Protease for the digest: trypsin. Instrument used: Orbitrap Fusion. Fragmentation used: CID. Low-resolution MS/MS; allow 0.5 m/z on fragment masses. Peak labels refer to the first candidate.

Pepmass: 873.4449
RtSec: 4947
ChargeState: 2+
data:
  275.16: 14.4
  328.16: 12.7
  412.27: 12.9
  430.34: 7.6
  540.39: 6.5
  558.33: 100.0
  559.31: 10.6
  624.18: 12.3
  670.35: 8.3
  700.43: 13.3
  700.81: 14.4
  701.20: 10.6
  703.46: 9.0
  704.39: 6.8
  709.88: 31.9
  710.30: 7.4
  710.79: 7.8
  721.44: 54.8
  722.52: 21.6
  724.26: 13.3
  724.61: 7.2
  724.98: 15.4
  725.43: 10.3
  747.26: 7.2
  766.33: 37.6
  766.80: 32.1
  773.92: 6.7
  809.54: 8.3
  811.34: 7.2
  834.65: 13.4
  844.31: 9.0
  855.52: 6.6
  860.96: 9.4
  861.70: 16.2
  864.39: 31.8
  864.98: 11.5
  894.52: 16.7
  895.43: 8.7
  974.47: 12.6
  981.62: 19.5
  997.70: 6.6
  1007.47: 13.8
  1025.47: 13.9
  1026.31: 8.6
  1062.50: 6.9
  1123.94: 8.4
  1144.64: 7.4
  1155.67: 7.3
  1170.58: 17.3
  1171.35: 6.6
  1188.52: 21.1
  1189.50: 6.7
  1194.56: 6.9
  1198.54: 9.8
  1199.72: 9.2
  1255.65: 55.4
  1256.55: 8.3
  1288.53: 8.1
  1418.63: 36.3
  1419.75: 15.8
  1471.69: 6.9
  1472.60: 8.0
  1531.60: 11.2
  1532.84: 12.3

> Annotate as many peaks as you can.
- 275.16: y(2) +KK
- 558.33: y(5) +PAD
- 721.44: y(6) +Y
- 981.62: y(8) +FI
- 1198.54: y(10) +GC[Carbamidomethyl]
- 1255.65: y(11) +G
- 1418.63: y(12) +Y
- 709.88: y(12)^2+
- 1531.60: y(13) +L
- 766.33: y(13)^2+
- 328.16: b(3) +TIL
- 1025.47: b(9)
- 1188.52: b(10) +Y
- 1471.69: b(13) +PAD
- 540.39: y(5)-18
- 700.81: y(12)-18^2+
- 747.26: b(7)-18
- 1007.47: b(9)-18
- 1170.58: b(10)-18
- 864.39: prec-18^2+
- 559.31: y(5) isotope
- 722.52: y(6) isotope
- 1026.31: b(9) isotope
- 1189.50: b(10) isotope
- 1199.72: y(10) isotope
- 1256.55: y(11) isotope
- 1419.75: y(12) isotope

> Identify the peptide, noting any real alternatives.
  TILYGGC[Carbamidomethyl]FIYPADKK, secure, 99%

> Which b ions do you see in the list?
b3, b9, b10 and b13.